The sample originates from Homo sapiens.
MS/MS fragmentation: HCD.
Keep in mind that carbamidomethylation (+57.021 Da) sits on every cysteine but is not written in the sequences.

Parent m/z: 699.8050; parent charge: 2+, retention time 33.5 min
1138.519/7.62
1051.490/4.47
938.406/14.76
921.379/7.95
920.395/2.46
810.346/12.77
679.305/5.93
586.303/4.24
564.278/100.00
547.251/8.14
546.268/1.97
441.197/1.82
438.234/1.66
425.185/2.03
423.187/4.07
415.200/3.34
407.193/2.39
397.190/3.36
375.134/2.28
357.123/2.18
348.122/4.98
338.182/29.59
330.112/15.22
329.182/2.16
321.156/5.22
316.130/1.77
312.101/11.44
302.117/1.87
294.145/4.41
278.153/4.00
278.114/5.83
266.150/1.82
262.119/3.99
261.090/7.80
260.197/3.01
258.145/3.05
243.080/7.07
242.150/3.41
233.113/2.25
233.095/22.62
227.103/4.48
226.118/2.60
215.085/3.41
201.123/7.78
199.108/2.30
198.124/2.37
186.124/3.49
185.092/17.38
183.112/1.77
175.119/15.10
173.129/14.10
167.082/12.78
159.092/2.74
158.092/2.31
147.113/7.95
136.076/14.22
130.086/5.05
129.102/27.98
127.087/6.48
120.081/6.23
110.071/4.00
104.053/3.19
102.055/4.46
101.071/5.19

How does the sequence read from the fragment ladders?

In neutral form, the 2+ precursor at m/z 699.8050 has a mass of 1397.595 Da.

With water plus a proton (19.018) as the starting point, the y ladder from the C-terminus reads:
y1 175.119: +156.101 = R
y2 338.182: +163.063 = Y
y4 564.278: +226.096 = a gap that fits E + P (order open)
y5 679.305: +115.027 = D
y6 810.346: +131.041 = M
y7 938.406: +128.060 = Q
y8 1051.490: +113.084 = L/I
y9 1138.519: +87.029 = S
Difference between MH+ and the last y ion: 260.08 = a gap that fits E + M (order open)

b series, N-terminal residue first, counted from a proton (1.007):
b2 261.090: +260.083 = a gap that fits E + M (order open)
b3 348.122: +87.032 = S

That gives [260.083]SLQMD[226.096]YR; these steps do not settle the rest. I and L are not distinguished.

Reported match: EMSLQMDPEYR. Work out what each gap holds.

260.083 Da is EM, whose residues add up to 260.083.
226.096 Da is PE, whose residues add up to 226.095.
Whole peptide: calculated 1397.596 Da, measured 1397.595.

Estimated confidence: 99%
Annotated peaks:
- 175.119: y1
- 338.182: y2
- 564.278: y4
- 679.305: y5
- 810.346: y6
- 938.406: y7
- 1051.490: y8
- 1138.519: y9
- 261.090: b2
- 348.122: b3
- 158.092: y1-NH3
- 321.156: y2-NH3
- 546.268: y4-H2O
- 547.251: y4-NH3
- 920.395: y7-H2O
- 921.379: y7-NH3
- 243.080: b2-H2O
- 330.112: b3-H2O
- 102.055: a1
- 233.095: a2
- 173.129: internal SL-CO
- 183.112: internal SL-H2O
- 199.108: internal PE-CO
- 201.123: internal SL
- 227.103: internal PE
- 242.150: internal LQ
- 329.182: internal SLQ
- 375.134: internal QMD
- 101.071: imm(Q)
- 104.053: imm(M)
- 136.076: imm(Y)